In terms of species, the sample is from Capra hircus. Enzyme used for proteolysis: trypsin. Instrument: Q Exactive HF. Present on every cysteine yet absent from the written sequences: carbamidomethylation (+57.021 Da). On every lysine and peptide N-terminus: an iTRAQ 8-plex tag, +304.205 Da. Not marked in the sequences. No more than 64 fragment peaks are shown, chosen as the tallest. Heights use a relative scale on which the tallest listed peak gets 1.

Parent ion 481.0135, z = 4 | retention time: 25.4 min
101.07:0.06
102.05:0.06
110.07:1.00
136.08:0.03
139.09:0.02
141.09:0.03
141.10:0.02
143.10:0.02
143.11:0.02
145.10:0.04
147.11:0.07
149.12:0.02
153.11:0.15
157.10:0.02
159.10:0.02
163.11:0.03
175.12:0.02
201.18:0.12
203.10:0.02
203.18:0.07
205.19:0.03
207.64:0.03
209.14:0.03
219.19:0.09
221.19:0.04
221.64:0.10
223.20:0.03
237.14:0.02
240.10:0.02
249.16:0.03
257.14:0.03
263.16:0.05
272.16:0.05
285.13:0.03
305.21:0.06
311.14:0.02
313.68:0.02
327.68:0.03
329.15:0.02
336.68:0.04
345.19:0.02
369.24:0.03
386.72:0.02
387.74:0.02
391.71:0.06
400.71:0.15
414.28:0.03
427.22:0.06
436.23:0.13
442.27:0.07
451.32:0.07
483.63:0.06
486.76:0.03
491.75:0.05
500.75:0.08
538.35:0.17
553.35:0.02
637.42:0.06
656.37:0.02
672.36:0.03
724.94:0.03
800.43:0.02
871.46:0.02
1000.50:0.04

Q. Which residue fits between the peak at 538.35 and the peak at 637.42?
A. The separation is 99.07, consistent with valine (V) at residue mass 99.07.

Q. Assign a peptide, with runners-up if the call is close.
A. HTEQAEFHVSK (near certain, 99%)

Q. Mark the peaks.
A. 110.07: imm. H; 538.35: y2; 400.71: b4²⁺; 436.23: b5²⁺; 221.64: b1²⁺; 500.75: b6²⁺; 451.32: y1; 442.27: b1; 101.07: imm. Q; 427.22: b5-H2O²⁺; 102.05: imm. E; 637.42: y3; 391.71: b4-H2O²⁺; 305.21: tag ion; 491.75: b6-H2O²⁺; 263.16: b2-H2O²⁺; 272.16: b2²⁺; 1000.50: b6; 336.68: b3²⁺; 672.36: b3; 285.13: int FH; 327.68: b3-H2O²⁺; 414.28: a1; 209.14: int HV-CO; 257.14: int FH-CO; 387.74: y4²⁺; 311.14: int EQA-H2O; 871.46: b5; 329.15: int EQA; 237.14: int HV

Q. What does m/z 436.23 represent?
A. The ion at m/z 436.23 is b5²⁺, corresponding to the first 5 residues (HTEQA), charge 2+.

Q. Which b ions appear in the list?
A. b1, b2, b3, b4, b5 and b6.

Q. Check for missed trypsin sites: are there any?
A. No site was missed.